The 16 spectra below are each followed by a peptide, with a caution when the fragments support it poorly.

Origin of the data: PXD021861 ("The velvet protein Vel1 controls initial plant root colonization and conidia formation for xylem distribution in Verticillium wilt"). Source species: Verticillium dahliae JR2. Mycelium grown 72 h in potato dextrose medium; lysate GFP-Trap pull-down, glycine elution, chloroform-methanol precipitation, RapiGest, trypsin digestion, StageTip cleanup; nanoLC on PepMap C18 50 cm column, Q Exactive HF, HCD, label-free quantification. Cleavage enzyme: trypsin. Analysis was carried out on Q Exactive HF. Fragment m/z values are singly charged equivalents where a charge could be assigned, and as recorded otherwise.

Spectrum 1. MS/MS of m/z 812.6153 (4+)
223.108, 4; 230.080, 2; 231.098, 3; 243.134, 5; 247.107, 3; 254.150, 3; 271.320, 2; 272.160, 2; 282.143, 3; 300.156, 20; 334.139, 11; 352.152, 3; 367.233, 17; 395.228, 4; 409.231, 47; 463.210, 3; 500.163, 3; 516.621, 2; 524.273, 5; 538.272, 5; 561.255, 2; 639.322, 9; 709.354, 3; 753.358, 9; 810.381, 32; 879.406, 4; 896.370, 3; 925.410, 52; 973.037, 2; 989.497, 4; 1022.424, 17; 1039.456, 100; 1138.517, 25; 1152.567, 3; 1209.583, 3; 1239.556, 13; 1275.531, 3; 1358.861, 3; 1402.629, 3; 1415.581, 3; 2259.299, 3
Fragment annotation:
409.231: y(3) +PHR
538.272: y(4) +E
639.322: y(5) +T
753.358: y(6) +N
810.381: y(7) +G
925.410: y(8) +N[Deamidated]
463.210: y(8)^2
1039.456: y(9) +N
1138.517: y(10) +V
1239.556: y(11) +T
1402.629: y(12) +Y
300.156: b(3) +EGL
1022.424: y(9)-NH3
561.255: y(10)-NH3^2
282.143: b(3)-H2O
395.228: b(4)-H2O
524.273: b(5)-H2O
989.497: b(9)-H2O
1152.567: b(10)-H2O
1209.583: b(11)-H2O
272.160: a(3)
231.098: int TE
243.134: int IE
334.139: int SYT-H2O
352.152: int SYT
Suggested sequence: EGLIELTHNYGTEDDASYTVNN[Deamidated]GNTEPHR
Confidence: probable
PTMs: deamidation on N22; Share of listed intensity explained: 86%; Bonds covered: 11 of 28; Order not shown by the fragments: E1-L3, I4-S17, P27-R29

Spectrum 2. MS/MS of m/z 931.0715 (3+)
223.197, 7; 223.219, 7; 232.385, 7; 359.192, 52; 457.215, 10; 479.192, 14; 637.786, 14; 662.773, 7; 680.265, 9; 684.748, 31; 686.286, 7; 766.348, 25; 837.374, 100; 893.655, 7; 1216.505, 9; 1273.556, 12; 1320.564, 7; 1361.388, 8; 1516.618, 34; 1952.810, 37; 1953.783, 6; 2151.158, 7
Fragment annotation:
359.192: y(3) +PDK
837.374: y(7)
1516.618: y(14)
457.215: b(4)
766.348: b(7) +PPD
1273.556: b(11)
1952.810: b(18)
Suggested sequence: DGQRPPDNHQQPGSADHDPHEDPDK isolated at M+2
Confidence: possible

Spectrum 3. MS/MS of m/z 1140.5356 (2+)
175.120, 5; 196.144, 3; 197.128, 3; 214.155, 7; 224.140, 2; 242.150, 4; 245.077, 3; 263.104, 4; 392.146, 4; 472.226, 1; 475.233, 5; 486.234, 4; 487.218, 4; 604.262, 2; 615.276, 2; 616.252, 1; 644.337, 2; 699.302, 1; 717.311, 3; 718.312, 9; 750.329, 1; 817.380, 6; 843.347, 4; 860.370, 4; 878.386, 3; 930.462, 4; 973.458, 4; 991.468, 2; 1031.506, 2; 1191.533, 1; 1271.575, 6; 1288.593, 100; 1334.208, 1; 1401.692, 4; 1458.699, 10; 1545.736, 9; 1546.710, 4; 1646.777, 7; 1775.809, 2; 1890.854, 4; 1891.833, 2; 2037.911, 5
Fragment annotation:
175.120: y(1) +R
475.233: y(5)
604.262: y(6) +E
718.312: y(7) +N
817.380: y(8) +V
930.462: y(9) +L
1031.506: y(10) +T
1191.533: y(11) +C[Carbamidomethyl]
1288.593: y(12) +P
1401.692: y(13) +L
1458.699: y(14) +G
1545.736: y(15) +S
1646.777: y(16) +T
1775.809: y(17) +E
1890.854: y(18) +D
2037.911: y(19) +F
242.150: b(2) +QI
878.386: b(8)
991.468: b(9) +L
1271.575: y(12)-NH3
224.140: b(2)-H2O
486.234: b(4)-H2O
487.218: b(4)-NH3
615.276: b(5)-H2O
616.252: b(5)-NH3
717.311: b(6)-NH3
860.370: b(8)-H2O
973.458: b(9)-H2O
214.155: a(2)
245.077: int DE
263.104: int FD
392.146: int FDE
Suggested sequence: QIFDETSGLPC[Carbamidomethyl]TLVNEGAGDR isolated at M+1
Confidence: confident
PTMs: carbamidomethylation on C11; Share of listed intensity explained: 92%; Bonds covered: 16 of 20; Order not shown by the fragments: Q1-I2, G17-D20

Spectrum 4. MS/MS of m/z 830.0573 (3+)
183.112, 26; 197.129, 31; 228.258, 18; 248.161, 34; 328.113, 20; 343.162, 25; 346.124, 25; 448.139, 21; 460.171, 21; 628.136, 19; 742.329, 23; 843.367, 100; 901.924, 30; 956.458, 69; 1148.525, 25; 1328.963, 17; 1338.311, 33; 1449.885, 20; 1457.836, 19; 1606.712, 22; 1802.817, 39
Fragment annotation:
248.161: y(2) +TK
742.329: y(6)
843.367: y(7) +T
956.458: y(8) +L
1606.712: y(14)
1802.817: y(16) +PV
901.924: y(16)^2
343.162: b(3) +LND
1148.525: b(10)
197.129: int PV
328.113: int DTE-H2O
346.124: int DTE
460.171: int NDTE
Suggested sequence: LNDTEIPVEDVDGLLTSYDETK + a sodium ion in place of a proton (+21.982 Da) (site open)
Confidence: possible

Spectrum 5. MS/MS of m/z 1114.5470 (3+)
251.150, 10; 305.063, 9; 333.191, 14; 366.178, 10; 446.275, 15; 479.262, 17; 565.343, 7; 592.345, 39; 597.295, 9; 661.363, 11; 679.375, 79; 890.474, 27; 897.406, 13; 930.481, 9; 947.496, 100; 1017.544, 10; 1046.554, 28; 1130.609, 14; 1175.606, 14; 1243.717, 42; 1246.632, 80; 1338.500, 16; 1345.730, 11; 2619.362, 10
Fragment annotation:
333.191: y(2) +WK
446.275: y(3) +L
890.474: y(8)
947.496: y(9) +G
1046.554: y(10) +V
1175.606: y(11) +E
1246.632: y(12) +A
1345.730: y(13) +V
251.150: b(2) +HL
366.178: b(3) +D
479.262: b(4) +I
592.345: b(5) +I
679.375: b(6) +S
1017.544: b(10)
1130.609: b(11) +I
1243.717: b(12) +I
930.481: y(9)-NH3
661.363: b(6)-H2O
Suggested sequence: HLDIISPPGSIIGC[Carbamidomethyl]DYAGEVAEVGSNATALWK isolated at M+1
Confidence: probable
PTMs: carbamidomethylation on C14; Share of listed intensity explained: 89%; Bonds covered: 16 of 31; Order not shown by the fragments: H1-L2, P7-S10, G13-E19, S25-A29, W31-K32

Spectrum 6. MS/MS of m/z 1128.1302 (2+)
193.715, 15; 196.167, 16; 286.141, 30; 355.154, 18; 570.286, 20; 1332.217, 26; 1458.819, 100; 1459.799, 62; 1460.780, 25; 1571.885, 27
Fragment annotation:
1458.819: y(14)
1571.885: y(15) +L
286.141: b(3) +ADV
570.286: b(6) +VQG
Suggested sequence: ADVVQGILPGLSLLDSIDVTTK isolated at M+1
Confidence: possible

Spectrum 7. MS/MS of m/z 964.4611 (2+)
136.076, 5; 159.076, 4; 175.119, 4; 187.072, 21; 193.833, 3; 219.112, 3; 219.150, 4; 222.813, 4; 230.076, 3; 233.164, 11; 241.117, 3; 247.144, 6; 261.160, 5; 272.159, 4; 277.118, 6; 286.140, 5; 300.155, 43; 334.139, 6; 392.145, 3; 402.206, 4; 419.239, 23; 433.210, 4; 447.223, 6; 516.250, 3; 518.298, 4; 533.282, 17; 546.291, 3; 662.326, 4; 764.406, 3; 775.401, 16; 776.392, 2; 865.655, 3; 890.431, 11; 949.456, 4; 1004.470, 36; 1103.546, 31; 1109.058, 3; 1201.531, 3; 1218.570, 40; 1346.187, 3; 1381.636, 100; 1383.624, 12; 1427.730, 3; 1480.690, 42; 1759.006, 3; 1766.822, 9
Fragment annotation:
175.119: y(1) +R
419.239: y(3) +PF
533.282: y(4) +N
662.326: y(5) +E
775.401: y(6) +I
890.431: y(7) +D
1004.470: y(8) +N
1103.546: y(9) +V
1218.570: y(10) +D
1381.636: y(11) +Y
1480.690: y(12) +V
187.072: b(2) +GE
300.155: b(3) +L
447.223: b(4) +F
546.291: b(5) +V
516.250: y(4)-NH3
1201.531: y(10)-NH3
159.076: a(2)
272.159: a(3)
518.298: a(5)
219.150: int FV-CO
230.076: int ND
233.164: int LF-CO
247.144: int FV
261.160: int LF
136.076: Imm-Y
Suggested sequence: GELFVYDVNDIENPFR isolated at M+1
Confidence: confident
PTMs: none; Share of listed intensity explained: 84%; Bonds covered: 13 of 15; Order not shown by the fragments: G1-E2, P14-F15

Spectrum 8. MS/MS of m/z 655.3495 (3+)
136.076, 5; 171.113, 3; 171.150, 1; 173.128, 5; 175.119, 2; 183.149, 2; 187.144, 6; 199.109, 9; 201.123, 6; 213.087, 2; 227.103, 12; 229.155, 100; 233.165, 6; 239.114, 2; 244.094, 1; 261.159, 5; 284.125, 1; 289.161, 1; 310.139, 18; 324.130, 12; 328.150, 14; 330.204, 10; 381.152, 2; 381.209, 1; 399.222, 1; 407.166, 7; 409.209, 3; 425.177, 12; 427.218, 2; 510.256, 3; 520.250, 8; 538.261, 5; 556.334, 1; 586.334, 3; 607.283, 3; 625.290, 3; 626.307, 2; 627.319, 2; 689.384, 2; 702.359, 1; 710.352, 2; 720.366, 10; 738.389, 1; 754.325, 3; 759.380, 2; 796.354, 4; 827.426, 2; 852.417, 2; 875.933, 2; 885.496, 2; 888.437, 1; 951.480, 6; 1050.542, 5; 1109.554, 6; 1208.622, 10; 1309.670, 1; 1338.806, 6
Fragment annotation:
229.155: y(2) +PL
330.204: y(3) +T
324.130: b(3) +DAH
425.177: b(4) +T
538.261: b(5) +I
625.290: b(6) +S
738.389: b(7) +L
1109.554: b(10) +KEN
1208.622: b(11) +V
407.166: b(4)-H2O
520.250: b(5)-H2O
607.283: b(6)-H2O
720.366: b(7)-H2O
759.380: b(14)-H2O^2
171.113: int TP-CO
173.128: int IS-CO
199.109: int TP
201.123: int IS
227.103: int PE
239.114: int HT
244.094: int EN
310.139: int PET-H2O
328.150: int PET
399.222: int TVTP
427.218: int VPET
Suggested sequence: DAHTISLKENVPETVTPL
Confidence: confident
PTMs: none; Share of listed intensity explained: 75%; Bonds covered: 9 of 17; Order not shown by the fragments: D1-H3, K8-N10, P12-V15, P17-L18

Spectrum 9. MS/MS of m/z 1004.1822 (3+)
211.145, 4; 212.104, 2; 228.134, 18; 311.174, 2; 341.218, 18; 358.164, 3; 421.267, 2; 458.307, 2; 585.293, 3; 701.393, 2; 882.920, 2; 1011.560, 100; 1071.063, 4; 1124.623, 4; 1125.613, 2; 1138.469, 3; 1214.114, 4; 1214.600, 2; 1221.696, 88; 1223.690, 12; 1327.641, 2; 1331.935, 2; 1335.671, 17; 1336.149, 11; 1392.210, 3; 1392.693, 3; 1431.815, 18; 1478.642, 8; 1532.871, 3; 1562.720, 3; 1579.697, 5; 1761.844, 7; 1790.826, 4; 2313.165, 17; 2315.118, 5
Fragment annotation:
458.307: y(4)
701.393: y(6) +NE
1011.560: y(9) +PNV
1124.623: y(10) +I
1221.696: y(11) +P
1431.815: y(13) +PI
1532.871: y(14) +T
1071.063: y(20)^2
2313.165: y(22) +GD
1335.671: y(25)^2 +EDI
1392.210: y(26)^2 +I
228.134: b(2) +NL
341.218: b(3) +I
585.293: b(5) +ED
1478.642: b(14)
1579.697: b(15) +T
211.145: int PI
212.104: int PN
Suggested sequence: NLIEDIGDEGITADTPIPIPNVNEAVLR + a sodium ion in place of a proton (+21.982 Da) (site open)
Confidence: possible

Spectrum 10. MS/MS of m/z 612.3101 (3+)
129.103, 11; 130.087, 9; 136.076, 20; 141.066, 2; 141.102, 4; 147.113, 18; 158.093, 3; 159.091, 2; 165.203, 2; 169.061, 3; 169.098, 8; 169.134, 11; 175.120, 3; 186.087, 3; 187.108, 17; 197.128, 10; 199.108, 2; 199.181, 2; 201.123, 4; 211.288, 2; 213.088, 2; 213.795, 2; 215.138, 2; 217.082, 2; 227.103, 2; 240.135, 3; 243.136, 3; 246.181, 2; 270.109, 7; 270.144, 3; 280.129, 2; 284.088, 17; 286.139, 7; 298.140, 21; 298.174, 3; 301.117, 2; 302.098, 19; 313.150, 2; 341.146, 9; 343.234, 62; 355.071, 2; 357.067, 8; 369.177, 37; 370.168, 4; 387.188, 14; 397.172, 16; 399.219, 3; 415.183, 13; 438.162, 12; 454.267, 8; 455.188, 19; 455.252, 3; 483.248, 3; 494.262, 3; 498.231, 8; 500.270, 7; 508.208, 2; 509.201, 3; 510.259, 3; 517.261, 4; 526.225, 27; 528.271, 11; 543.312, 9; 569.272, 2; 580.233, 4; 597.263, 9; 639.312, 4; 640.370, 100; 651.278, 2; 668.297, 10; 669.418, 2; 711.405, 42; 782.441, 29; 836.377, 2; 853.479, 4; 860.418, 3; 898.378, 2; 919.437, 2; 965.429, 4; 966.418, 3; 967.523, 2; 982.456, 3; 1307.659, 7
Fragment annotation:
147.113: y(1) +K
246.181: y(2) +V
343.234: y(3) +P
543.312: y(5) +AE
640.370: y(6) +P
711.405: y(7) +A
782.441: y(8) +A
853.479: y(9) +A
967.523: y(10) +N
1307.659: y(14)
302.098: b(3) +EGD
415.183: b(4) +I
528.271: b(5) +L
982.456: b(10)
129.103: y(1)-H2O
130.087: y(1)-NH3
454.267: y(4)-H2O
455.252: y(4)-NH3
169.061: b(2)-H2O
284.088: b(3)-H2O
397.172: b(4)-H2O
510.259: b(5)-H2O
965.429: b(10)-NH3
387.188: a(4)
500.270: a(5)
141.102: int AP-CO
158.093: int AN-CO
169.098: int AP
169.134: int PV-CO
186.087: int AN
197.128: int PV
199.108: int EP-CO
213.088: int PN[Deamidated]
227.103: int EP
240.135: int AAP
270.109: int PN[Deamidated]G
280.129: int PAE-H2O
286.139: int GDI
298.140: int PAE
341.146: int PN[Deamidated]GA
369.177: int APAE
455.188: int PN[Deamidated]GAN
494.262: int PAEPV
526.225: int PN[Deamidated]GANA
Suggested sequence: EGDILPN[Deamidated]GANAAAPAEPVK
Confidence: probable
PTMs: deamidation on N7; Share of listed intensity explained: 78%; Bonds covered: 12 of 18; Order not shown by the fragments: E1-D3, P6-A9, A15-E16

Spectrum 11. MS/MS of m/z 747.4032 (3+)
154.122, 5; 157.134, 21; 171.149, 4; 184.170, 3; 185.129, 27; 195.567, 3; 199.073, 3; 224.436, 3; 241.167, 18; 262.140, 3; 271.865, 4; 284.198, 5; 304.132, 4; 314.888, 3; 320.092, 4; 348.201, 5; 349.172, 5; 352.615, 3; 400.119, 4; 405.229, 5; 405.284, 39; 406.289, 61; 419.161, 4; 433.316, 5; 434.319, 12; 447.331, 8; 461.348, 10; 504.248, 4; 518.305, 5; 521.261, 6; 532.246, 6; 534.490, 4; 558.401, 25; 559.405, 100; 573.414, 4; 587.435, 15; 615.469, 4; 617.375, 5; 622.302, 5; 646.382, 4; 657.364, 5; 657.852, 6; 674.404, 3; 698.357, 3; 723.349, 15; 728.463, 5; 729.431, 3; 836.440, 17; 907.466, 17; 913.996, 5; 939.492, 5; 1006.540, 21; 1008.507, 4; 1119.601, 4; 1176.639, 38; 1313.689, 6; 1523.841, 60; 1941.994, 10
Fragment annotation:
262.140: y(2) +DK
349.172: y(3) +S
521.261: y(5) +TA
622.302: y(6) +T
723.349: y(7) +T
836.440: y(8) +L
907.466: y(9) +A
1006.540: y(10) +V
1176.639: y(12) +GI
1313.689: y(13) +H
657.364: y(13)^2
1523.841: y(15) +PI
913.996: y(18)^2 +M[Oxidation]GV
1941.994: y(19) +D
185.129: b(2) +LA
698.357: b(7)-H2O
157.134: a(2)
284.198: int IVA
304.132: int M[Oxidation]GV
320.092: int DM[Oxidation]G
348.201: int PIH
419.161: int DM[Oxidation]GV
518.305: int PIHGI
617.375: int PIHGIV
Suggested sequence: LALDM[Oxidation]GVPIHGIVALTTTASDK isolated at M+1
Confidence: confident
PTMs: oxidation on M5; Share of listed intensity explained: 43%; Bonds covered: 14 of 21; Order not shown by the fragments: L1-A2, M5-V7, P8-I9, G11-I12, T18-A19, D21-K22

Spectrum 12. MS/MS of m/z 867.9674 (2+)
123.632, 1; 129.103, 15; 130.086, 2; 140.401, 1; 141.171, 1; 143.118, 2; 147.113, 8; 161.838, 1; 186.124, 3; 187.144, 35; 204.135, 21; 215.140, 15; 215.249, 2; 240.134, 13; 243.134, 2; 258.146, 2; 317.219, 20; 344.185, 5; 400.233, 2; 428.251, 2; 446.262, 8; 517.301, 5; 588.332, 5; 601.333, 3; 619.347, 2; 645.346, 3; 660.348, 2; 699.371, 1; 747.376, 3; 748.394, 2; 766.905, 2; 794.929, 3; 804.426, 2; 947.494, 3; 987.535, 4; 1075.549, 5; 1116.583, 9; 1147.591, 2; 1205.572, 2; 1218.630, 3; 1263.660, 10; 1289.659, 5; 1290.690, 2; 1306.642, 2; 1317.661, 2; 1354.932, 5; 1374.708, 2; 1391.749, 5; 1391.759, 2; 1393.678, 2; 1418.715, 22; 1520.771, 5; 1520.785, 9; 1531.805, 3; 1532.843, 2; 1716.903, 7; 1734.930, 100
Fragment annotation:
147.113: y(1) +K
204.135: y(2) +G
317.219: y(3) +L
446.262: y(4) +E
645.346: b(12)^2
1418.715: b(13) +E
1531.805: b(14) +L
794.929: b(15)^2 +G
129.103: y(1)-H2O
130.086: y(1)-NH3
186.124: y(2)-H2O
428.251: y(4)-H2O
1734.930: p
Suggested sequence: VQIAKVDADAQKELGK and a sodium ion in place of a proton (+21.982 Da), position not fixed by the fragments
Confidence: unlikely

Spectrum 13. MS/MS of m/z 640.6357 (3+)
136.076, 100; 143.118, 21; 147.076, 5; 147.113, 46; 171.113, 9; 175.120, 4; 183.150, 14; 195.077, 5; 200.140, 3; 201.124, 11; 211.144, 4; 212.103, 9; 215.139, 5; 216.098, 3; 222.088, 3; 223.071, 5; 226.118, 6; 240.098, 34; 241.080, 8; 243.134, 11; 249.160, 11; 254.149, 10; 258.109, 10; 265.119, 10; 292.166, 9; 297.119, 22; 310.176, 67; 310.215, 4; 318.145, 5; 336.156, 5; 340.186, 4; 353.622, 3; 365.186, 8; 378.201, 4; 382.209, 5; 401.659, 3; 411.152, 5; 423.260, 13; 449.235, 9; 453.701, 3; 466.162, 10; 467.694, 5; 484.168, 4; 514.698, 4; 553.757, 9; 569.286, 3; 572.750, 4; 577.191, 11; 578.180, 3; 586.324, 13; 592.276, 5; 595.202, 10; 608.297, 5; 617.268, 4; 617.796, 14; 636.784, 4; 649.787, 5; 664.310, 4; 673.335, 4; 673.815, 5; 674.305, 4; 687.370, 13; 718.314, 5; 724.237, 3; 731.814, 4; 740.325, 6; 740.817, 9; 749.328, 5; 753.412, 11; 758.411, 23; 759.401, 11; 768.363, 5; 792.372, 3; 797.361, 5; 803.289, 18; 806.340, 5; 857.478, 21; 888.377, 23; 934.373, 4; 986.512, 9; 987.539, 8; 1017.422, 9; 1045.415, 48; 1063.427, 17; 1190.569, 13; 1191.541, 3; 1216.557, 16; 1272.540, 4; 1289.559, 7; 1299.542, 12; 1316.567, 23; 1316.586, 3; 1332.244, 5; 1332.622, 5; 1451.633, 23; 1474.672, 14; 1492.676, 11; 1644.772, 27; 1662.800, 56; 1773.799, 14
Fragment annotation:
147.113: y(1) +K
310.176: y(2) +Y
423.260: y(3) +L
586.324: y(4) +Y
687.370: y(5) +T
758.411: y(6) +A
857.478: y(7) +V
986.512: y(8) +E
1492.676: y(12)
1662.800: y(14) +GL
258.109: b(2) +EQ
595.202: b(5) +GLE[Cation:Ca]
724.237: b(6) +E
934.373: b(8) +PI
1063.427: b(9) +E
1773.799: b(15)
292.166: y(2)-H2O
147.076: y(2)-NH3^2
1474.672: y(12)-H2O
1644.772: y(14)-H2O
240.098: b(2)-H2O
241.080: b(2)-NH3
297.119: b(3)-H2O
577.191: b(5)-H2O
578.180: b(5)-NH3
803.289: b(7)-H2O
1045.415: b(9)-H2O
1316.567: b(12)-H2O
143.118: int GL-CO
171.113: int GL
183.150: int PI-CO
211.144: int PI
215.139: int IE-CO
243.134: int IE
265.119: int TY
318.145: int ATY-H2O
336.156: int ATY
340.186: int EPI
378.201: int TYL
466.162: int QGLE[Cation:Ca]
136.076: Imm-Y
Suggested sequence: EQGLEEPIEVATYLYK, carrying a calcium ion in place of two protons (+37.947 Da) at an undetermined site
Confidence: probable

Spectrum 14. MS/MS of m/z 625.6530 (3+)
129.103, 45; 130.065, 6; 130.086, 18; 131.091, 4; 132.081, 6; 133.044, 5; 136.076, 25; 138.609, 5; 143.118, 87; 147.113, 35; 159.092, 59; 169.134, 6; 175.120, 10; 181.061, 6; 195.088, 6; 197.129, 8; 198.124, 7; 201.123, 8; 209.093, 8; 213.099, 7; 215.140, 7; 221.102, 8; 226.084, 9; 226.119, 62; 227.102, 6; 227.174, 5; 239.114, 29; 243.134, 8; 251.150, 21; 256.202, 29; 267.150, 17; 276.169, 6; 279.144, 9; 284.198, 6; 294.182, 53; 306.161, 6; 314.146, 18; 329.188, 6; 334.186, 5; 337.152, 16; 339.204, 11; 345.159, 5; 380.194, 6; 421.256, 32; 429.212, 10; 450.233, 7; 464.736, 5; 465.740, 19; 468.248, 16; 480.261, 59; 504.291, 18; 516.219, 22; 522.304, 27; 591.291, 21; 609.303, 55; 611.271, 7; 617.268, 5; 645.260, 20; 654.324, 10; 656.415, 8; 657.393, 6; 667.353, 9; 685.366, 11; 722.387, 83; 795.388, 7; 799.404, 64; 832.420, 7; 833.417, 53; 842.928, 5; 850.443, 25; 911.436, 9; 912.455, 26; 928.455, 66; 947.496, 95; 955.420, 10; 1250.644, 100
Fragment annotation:
147.113: y(1) +K
294.182: y(2) +F
480.261: y(3) +W
609.303: y(4) +E
722.387: y(5) +I
850.443: y(6) +Q
947.496: y(7) +P
284.198: b(2) +[Carbamidomethyl]-LL
421.256: b(3) +H
522.304: b(4) +T
685.366: b(5) +Y
799.404: b(6) +N
928.455: b(7) +E
464.736: b(7)^2
129.103: y(1)-H2O
130.086: y(1)-NH3
276.169: y(2)-H2O
591.291: y(4)-H2O
833.417: y(6)-NH3
465.740: y(7)-NH3^2
504.291: b(4)-H2O
667.353: b(5)-H2O
334.186: b(5)-H2O^2
911.436: b(7)-NH3
143.118: a(1)
256.202: a(2)
198.124: int PQ-CO
209.093: int EP-H2O
215.140: int IE-CO
221.102: int HT-H2O
226.119: int PQ
227.102: int EP
239.114: int HT
243.134: int IE
251.150: int LH
339.204: int PQI
429.212: int IEW
468.248: int EPQI
516.219: int HTYN
654.324: int PQIEW
136.076: Imm-Y
159.092: Imm-W
131.091: y(1)-NH3+i
Suggested sequence: [Carbamidomethyl]-LLHTYNEPQIEWFK
Confidence: possible
Runners-up: LLH[Carbamidomethyl]TYNEPQIEWFK - unlikely

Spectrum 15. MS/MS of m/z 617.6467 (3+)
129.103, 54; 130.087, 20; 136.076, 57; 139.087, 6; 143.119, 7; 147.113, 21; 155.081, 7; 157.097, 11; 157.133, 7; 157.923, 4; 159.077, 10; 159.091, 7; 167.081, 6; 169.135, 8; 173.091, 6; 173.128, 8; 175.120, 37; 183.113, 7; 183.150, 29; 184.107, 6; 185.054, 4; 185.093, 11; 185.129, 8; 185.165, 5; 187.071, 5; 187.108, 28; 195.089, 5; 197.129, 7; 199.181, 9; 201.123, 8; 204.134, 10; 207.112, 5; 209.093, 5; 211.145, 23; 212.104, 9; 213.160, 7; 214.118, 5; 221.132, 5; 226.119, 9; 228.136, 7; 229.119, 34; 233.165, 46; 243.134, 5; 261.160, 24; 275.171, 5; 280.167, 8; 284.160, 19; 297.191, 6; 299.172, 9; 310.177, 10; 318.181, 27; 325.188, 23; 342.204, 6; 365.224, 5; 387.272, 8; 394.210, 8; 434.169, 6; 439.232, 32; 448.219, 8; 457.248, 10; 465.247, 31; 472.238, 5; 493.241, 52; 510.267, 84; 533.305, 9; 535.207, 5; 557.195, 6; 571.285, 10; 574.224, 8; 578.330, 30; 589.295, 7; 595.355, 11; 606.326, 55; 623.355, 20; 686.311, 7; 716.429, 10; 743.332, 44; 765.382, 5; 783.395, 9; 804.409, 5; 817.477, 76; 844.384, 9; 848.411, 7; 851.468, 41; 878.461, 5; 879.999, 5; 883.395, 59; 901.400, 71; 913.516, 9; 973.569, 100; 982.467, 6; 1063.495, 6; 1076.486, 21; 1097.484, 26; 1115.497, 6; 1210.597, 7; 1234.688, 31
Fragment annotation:
147.113: y(1) +K
310.177: y(2) +Y
457.248: y(3) +F
571.285: y(4) +N
686.311: y(5) +D
743.332: y(6) +G
844.384: y(7) +T
901.400: y(8) +G
1115.497: y(10) +DV
212.104: b(2) +[Carbamidomethyl]-GP
325.188: b(3) +L
439.232: b(4) +N
510.267: b(5) +A
623.355: b(6) +L
851.468: b(8) +ID
129.103: y(1)-H2O
130.087: y(1)-NH3
883.395: y(8)-H2O
982.467: y(9)-H2O
1097.484: y(10)-H2O
1210.597: y(11)-H2O
493.241: b(5)-NH3
606.326: b(6)-NH3
184.107: a(2)
297.191: a(3)
595.355: a(6)
157.097: int VG
157.133: int AL-CO
159.077: int GT
183.150: int PL-CO
185.129: int AL
201.123: int ID-CO
211.145: int PL
228.136: int LN
229.119: int ID
299.172: int LNA
342.204: int LID
434.169: int GDNF
136.076: Imm-Y
Suggested sequence: [Carbamidomethyl]-GPLNALIDVGTGDNFYK
Confidence: likely

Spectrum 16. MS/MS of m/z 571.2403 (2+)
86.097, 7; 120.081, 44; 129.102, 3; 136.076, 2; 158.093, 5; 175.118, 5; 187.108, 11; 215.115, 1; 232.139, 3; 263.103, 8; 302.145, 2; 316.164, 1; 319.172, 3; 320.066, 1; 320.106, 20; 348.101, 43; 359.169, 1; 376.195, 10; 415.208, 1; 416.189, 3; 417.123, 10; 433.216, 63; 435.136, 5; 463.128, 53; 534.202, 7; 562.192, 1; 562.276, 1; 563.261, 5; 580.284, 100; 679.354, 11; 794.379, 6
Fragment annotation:
175.118: y(1) +R
232.139: y(2) +G
319.172: y(3) +S
376.195: y(4) +G
433.216: y(5) +G
580.284: y(6) +F
679.354: y(7) +V
794.379: y(8) +D
348.101: b(3) +C[Pyro-carbamidomethyl]GF
463.128: b(4) +D
562.192: b(5) +V
158.093: y(1)-NH3
215.115: y(2)-NH3
302.145: y(3)-NH3
359.169: y(4)-NH3
415.208: y(5)-H2O
416.189: y(5)-NH3
562.276: y(6)-H2O
563.261: y(6)-NH3
320.106: a(3)
435.136: a(4)
534.202: a(5)
263.103: int FD
120.081: Imm-F
Suggested sequence: C[Pyro-carbamidomethyl]GFDVFGGSGR
Confidence: likely